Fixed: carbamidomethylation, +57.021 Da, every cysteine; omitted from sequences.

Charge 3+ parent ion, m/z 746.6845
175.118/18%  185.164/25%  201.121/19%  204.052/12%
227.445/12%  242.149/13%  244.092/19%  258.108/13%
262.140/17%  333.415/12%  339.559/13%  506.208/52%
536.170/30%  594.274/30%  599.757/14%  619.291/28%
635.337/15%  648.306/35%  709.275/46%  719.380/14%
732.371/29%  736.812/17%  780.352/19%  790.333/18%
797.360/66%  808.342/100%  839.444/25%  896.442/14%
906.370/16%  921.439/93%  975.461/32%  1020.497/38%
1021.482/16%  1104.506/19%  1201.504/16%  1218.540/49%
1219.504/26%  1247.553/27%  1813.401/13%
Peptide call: HPETDEVLVNENELIDEDK (confidence 0.99)
Modifications: none | Chemical formula: C94H148N24O39 | Mass error: -0.8 ppm | Matched intensity: 54% | Bond coverage: 10 of 18 | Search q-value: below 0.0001
Interpreted peaks:
175.118/18% [n/a]  185.164/25% [n/a]  201.121/19% [n/a]  204.052/12% [n/a]
227.445/12% [n/a]  242.149/13% [n/a]  244.092/19% [int(NE)]  258.108/13% [n/a]
262.140/17% [y2]  333.415/12% [n/a]  339.559/13% [n/a]  506.208/52% [y4]
536.170/30% [n/a]  594.274/30% [n/a]  599.757/14% [n/a]  619.291/28% [y5]
635.337/15% [n/a]  648.306/35% [n/a]  709.275/46% [b6]  719.380/14% [n/a]
732.371/29% [y6]  736.812/17% [n/a]  780.352/19% [a7]  790.333/18% [b7-18]
797.360/66% [n/a]  808.342/100% [b7]  839.444/25% [n/a]  896.442/14% [n/a]
906.370/16% [n/a]  921.439/93% [b8]  975.461/32% [y8]  1020.497/38% [b9]
1021.482/16% [n/a]  1104.506/19% [y9]  1201.504/16% [y10-17]  1218.540/49% [y10]
1219.504/26% [n/a]  1247.553/27% [n/a]  1813.401/13% [n/a]

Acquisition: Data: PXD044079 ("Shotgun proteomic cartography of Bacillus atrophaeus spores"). Sample source (organism): Bacillus atrophaeus ATCC 9372. Sample conditions: strain: ATCC 9372; material: spores; extract: SDS-PAGE single band, trypsin digest. Enzyme used for proteolysis: trypsin. Data were collected on Q Exactive HF.